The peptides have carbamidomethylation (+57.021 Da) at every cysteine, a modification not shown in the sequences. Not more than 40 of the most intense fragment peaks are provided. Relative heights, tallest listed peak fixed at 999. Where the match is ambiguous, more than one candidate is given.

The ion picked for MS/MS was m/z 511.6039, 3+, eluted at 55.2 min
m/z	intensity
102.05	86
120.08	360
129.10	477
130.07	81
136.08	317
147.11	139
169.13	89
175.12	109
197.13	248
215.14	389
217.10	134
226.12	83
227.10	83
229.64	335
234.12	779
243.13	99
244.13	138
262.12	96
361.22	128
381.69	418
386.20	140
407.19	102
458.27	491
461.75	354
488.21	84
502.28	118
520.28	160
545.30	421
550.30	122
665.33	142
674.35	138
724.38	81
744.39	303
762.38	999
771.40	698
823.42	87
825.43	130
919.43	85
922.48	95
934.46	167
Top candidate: ELLDKYPESPVSR (very strong)
Calculated monoisotopic mass: 1531.7882 Da; Bond coverage: 8 of 12; Neutral mass: 1531.790 Da
Explained peaks:
102.05,a1
136.08,imm(Y)
169.13,int(PV-CO)
175.12,y1
197.13,int(PV)
215.14,a2
227.10,int(PE)
229.64,y4++
243.13,b2
244.13,int(DK)
361.22,y3
386.20,y7++
407.19,int(DKY)
458.27,y4
520.28,int(LDKY)
545.30,y5
674.35,y6
744.39,b6-H2O
771.40,y7
934.46,y8

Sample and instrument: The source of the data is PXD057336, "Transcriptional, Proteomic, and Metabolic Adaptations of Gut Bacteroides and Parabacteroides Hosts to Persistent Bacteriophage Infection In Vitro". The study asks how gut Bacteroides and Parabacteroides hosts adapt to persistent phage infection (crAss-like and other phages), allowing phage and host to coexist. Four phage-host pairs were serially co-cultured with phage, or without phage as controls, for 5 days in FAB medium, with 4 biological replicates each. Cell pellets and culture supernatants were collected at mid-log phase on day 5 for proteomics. The proteins were cleaved with trypsin. Acquired on Orbitrap Exploris 480 with HCD.